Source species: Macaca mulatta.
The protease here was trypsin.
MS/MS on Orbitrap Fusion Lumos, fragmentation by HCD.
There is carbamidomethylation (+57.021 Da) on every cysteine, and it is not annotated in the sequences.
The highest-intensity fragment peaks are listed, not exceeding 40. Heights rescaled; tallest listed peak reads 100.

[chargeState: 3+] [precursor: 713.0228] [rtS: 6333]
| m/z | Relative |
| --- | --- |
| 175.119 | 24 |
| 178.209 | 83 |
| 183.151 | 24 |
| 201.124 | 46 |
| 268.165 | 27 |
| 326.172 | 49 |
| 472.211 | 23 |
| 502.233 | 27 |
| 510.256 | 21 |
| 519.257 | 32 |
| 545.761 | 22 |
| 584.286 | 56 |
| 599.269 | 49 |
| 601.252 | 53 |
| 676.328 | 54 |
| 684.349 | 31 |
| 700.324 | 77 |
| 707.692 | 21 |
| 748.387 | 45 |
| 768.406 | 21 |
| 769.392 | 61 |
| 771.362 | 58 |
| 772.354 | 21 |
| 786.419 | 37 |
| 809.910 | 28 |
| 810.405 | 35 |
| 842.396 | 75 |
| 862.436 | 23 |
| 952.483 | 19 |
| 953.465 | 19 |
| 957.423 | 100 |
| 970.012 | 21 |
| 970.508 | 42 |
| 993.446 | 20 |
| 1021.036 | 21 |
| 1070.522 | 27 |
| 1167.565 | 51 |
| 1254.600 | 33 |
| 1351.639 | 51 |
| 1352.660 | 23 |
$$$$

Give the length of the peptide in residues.
A total of 19 residues.

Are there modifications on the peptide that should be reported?
Nope.

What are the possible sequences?
QDKFPGIPSPLDAAVECHR
Probability: 99%
Competing matches: n/a

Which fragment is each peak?
y8 = 957.423 | y5 = 700.324 | y7 = 842.396 | b7-NH3 = 769.392 | y6 = 771.362 | y10^2 = 584.286 | y12^2 = 676.328 | y4 = 601.252 | y10 = 1167.565 | y12 = 1351.639 | internal PLD = 326.172 | b9 = 970.508 | b7 = 786.419 | y15^2 iso1 = 810.405 | y11 = 1254.600 | b4 = 519.257 | y15^2 = 809.910 | internal PGI = 268.165 | b4-NH3 = 502.233 | y9 = 1070.522 | y1 = 175.119 | y3 = 472.211 | b7-H2O = 768.406 | internal PSPLD = 510.256 | b9-H2O = 952.483 | b9-NH3 = 953.465

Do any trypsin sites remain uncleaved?
After K3; 1 in total.